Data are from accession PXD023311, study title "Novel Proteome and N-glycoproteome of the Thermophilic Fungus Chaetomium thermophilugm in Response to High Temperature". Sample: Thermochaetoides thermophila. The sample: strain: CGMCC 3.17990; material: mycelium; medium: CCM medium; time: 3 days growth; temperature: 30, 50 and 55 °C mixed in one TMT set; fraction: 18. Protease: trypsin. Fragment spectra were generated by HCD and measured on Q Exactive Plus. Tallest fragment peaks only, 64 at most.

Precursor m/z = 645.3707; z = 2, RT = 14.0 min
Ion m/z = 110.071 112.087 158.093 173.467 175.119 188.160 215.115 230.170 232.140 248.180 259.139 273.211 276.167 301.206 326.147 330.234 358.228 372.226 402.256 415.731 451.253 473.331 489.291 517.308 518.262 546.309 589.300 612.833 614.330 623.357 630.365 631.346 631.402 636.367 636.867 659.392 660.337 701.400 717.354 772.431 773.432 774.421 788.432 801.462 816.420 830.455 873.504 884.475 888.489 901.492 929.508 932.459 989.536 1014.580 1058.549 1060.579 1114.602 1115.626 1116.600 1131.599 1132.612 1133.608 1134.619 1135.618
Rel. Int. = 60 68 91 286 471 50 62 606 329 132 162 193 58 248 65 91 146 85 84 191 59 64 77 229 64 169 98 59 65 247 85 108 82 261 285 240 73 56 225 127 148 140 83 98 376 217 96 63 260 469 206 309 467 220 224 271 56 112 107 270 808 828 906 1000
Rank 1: (tmt)-ATSGINGALTR (prob. 0.99)
Modified residues: a TMT 6/10/11-plex tag on the N-terminus
Molecular formula: C51[13C]4H97N16[15N]O18
Cleavages seen: 10 of 10
Source protein: fumarate reductase (NADH) (CTHT_0054940, G0SBV6)
Protein positions: 45-55
Residues whose order the peaks leave open: none
Annotation:
112.087	imm. R-NH3
158.093	y1-NH3
175.119	y1
230.170	intact tag
259.139	y2-NH3
273.211	a1
276.167	y2
301.206	b1
372.226	y3-NH3
402.256	b2
489.291	b3
517.308	y5
546.309	b4
614.330	y6-NH3
631.346	y6
636.367	p-H2O 2+
636.867	p-NH3 2+
659.392	b5
773.432	b6
801.462	y8
830.455	b7
873.504	a8
884.475	b8-NH3
888.489	y9
901.492	b8
989.536	y10
1014.580	b9
1115.626	b10